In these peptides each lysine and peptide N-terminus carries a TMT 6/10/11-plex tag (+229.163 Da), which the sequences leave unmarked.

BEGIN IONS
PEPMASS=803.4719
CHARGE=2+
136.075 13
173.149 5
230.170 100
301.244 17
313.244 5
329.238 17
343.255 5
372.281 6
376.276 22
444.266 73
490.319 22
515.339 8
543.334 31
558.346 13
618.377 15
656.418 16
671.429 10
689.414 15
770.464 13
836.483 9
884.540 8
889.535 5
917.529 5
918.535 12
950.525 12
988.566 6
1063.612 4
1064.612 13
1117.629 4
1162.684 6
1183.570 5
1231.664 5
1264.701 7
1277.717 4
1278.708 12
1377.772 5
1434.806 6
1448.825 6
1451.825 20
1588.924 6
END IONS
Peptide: VDVINFAQNK 0.99
PTMs: only the fixed ones | Elemental formula: C67[13C]8H122N16[15N]2O20 | Precursor mass error: +0.0 ppm | Intensity explained: 70% | Neutral mass: 1604.929 Da
Assigned peaks: {"230.170": "whole tag", "301.244": "a1", "329.238": "b1", "376.276": "y1", "444.266": "b2", "490.319": "y2", "515.339": "a3", "543.334": "b3", "618.377": "y3", "656.418": "b4", "689.414": "y4", "770.464": "b5", "836.483": "y5", "889.535": "a6", "917.529": "b6", "950.525": "y6", "988.566": "b7", "1063.612": "y7", "1162.684": "y8"}

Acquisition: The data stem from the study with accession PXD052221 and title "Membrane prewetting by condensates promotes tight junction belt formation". Sample origin: Canis lupus familiaris. Protease for the digest: trypsin. The instrument used was Orbitrap Fusion Lumos.